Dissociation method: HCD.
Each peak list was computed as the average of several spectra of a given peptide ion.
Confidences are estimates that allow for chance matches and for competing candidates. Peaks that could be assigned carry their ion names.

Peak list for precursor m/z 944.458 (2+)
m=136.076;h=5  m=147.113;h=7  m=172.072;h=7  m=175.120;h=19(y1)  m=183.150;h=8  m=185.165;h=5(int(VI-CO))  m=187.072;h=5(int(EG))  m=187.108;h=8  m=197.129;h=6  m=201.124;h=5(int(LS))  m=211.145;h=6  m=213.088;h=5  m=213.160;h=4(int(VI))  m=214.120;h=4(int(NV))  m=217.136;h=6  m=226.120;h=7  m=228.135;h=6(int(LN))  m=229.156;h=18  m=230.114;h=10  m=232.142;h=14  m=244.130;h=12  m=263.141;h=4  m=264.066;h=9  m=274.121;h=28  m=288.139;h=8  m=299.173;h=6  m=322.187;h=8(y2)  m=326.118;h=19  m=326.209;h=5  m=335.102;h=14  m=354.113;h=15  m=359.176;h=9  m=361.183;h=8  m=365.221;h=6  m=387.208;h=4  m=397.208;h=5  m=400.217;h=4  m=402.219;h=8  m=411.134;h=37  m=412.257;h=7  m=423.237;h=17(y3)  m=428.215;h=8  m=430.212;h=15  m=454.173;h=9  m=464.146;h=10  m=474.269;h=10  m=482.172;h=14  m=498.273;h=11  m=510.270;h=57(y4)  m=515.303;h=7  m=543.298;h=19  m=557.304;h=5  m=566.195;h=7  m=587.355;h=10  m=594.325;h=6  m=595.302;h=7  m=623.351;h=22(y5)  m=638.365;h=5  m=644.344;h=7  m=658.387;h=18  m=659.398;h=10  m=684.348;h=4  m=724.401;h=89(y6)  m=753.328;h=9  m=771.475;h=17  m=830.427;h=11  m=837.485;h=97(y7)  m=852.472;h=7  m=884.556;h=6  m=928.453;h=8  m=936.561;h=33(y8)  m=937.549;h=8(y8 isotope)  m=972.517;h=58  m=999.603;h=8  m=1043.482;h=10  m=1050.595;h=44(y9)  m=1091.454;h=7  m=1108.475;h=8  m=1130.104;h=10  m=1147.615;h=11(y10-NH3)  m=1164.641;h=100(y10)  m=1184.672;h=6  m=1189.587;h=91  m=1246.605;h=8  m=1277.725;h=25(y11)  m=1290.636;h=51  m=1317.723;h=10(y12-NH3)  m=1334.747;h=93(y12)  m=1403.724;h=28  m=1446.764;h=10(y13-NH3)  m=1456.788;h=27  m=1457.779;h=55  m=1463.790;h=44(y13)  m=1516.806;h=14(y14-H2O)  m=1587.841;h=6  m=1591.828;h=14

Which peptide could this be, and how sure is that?
1. FC[+45.9877]GAEGLNNVITLSTFR: 99%

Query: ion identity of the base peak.
Peak at m/z 1164.641, assigned y10: the last 10 residues (NNVITLSTFR), charge 1+.

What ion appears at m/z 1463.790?
Assignment for m/z 1463.790: y13, i.e. the last 13 residues (EGLNNVITLSTFR), charge 1+.

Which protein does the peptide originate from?
Thiol peroxidase (tpx, P0A862), residues 94 to 110.